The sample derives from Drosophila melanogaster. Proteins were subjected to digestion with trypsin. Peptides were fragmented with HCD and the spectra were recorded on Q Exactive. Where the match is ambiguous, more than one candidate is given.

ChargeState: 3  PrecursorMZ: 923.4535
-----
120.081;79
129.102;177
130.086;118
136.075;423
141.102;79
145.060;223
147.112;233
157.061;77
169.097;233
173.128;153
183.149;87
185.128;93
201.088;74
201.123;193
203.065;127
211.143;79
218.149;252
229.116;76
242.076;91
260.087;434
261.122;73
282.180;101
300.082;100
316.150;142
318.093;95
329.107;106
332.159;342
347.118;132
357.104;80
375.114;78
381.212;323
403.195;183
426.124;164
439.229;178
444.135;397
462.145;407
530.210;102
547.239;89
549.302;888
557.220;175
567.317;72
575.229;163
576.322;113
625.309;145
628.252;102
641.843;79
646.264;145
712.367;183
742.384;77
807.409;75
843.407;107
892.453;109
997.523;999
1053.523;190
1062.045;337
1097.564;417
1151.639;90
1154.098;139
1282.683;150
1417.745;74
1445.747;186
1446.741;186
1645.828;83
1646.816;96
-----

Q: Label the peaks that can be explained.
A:
ion	m/z
y1-H2O	129.10
y1-NH3	130.09
Imm-Y	136.08
internal-PA-CO	141.10
b2	145.06
y1	147.11
internal-PA	169.10
internal-PI-CO	183.15
internal-LA	185.13
internal-AE	201.09
y2-NH3	201.12
internal-DS	203.07
internal-PI	211.14
y2	218.15
internal-DL	229.12
b3-H2O	242.08
b3	260.09
internal-YP	261.12
internal-PIA	282.18
internal-DSD-H2O	300.08
internal-SDL	316.15
internal-DSD	318.09
b4-H2O	329.11
internal-YPA	332.16
b4	347.12
internal-GDSD	375.11
y3	381.21
internal-PAYA	403.20
b5-H2O	444.14
b5	462.15
a6	547.24
y5	549.30
b6-H2O	557.22
b6	575.23
b7-H2O	628.25
b7	646.26
y6	712.37
y14++	807.41
y7	843.41
y16++	892.45
y18++	997.52
y19-NH3++	1053.52
y19++	1062.05
y20++	1097.56
y21++	1154.10

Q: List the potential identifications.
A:
#1 SGDSDLAEPIAVRPTSETVMYPAYAK | 0.99

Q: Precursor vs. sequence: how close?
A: From the calculated m/z, 923.4531, an error of +0.4 ppm follows.

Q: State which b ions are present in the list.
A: b2, b3, b4, b5, b6 and b7.

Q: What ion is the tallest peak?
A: The peak at m/z 997.523 comes from y18++, that is, the last 18 residues (PIAVRPTSETVMYPAYAK), charge 2+.